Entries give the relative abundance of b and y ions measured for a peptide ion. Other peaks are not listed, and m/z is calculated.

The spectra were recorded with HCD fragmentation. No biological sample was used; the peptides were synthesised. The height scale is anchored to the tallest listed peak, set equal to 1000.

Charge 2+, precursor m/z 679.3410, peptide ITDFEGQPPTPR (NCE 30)
175.119[10] y1+
215.139[130] b2+
272.172[90] y2+
330.166[130] b3+
373.219[20] y3+
470.272[40] y4+
477.234[30] b4+
567.325[1000] y5+
606.277[40] b5+
663.298[20] b6+
695.383[70] y6+
752.405[480] y7+
791.357[40] b7+
881.448[320] y8+
1028.516[220] y9+
1143.543[420] y10+
1244.591[110] y11+

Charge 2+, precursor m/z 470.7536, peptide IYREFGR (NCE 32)
175.119[750] y1+
232.140[125] y2+
277.155[225] b2+
332.680[350] y5++
379.209[800] y3+
414.212[600] y6++
433.256[325] b3+
508.251[1000] y4+
562.298[375] b4+
664.353[225] y5+
709.367[225] b5+
766.388[625] b6+

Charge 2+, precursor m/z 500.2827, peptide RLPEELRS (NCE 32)
270.192[220] b2+
365.690[150] y6++
375.235[820] y3+
447.761[300] b7++
496.288[240] b4+
504.278[210] y4+
625.330[1000] b5+
730.373[660] y6+
738.414[240] b6+
843.457[260] y7+

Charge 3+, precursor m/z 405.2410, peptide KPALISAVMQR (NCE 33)
175.119[250] y1+
217.613[30] y3++
226.155[60] b2+
267.147[40] y4++
297.192[90] b3+
303.178[270] y2+
410.276[440] b4+
434.218[1000] y3+
523.360[180] b5+
533.286[490] y4+
604.324[240] y5+
610.392[110] b6+
681.429[270] b7+
691.356[250] y6+
780.498[50] b8+

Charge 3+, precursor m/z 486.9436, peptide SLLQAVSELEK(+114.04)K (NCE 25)
147.113[70] y1+
201.123[820] b2+
314.207[120] b3+
316.192[120] y4++
389.251[280] y2+
424.230[150] y6++
442.266[140] b4+
473.764[40] y7++
509.282[130] y8++
513.303[380] b5+
518.293[630] y3+
573.312[240] y9++
612.372[210] b6+
629.854[1000] y10++
631.377[550] y4+
760.420[220] y5+
828.446[120] b8+
847.452[790] y6+
946.520[180] y7+
1017.557[350] y8+

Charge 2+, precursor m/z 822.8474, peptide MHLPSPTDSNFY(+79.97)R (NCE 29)
175.119[10] y1+
269.107[1000] b2+
382.191[1000] b3+
540.213[50] y8++
566.276[30] b5+
583.729[20] y9++
632.256[60] y10++
679.260[10] y4+
688.798[130] y11++
757.327[50] y12++
766.292[160] y5+
881.319[20] y6+
982.367[20] y7+
1079.419[140] y8+
1166.451[100] y9+
1263.504[880] y10+
1376.588[110] y11+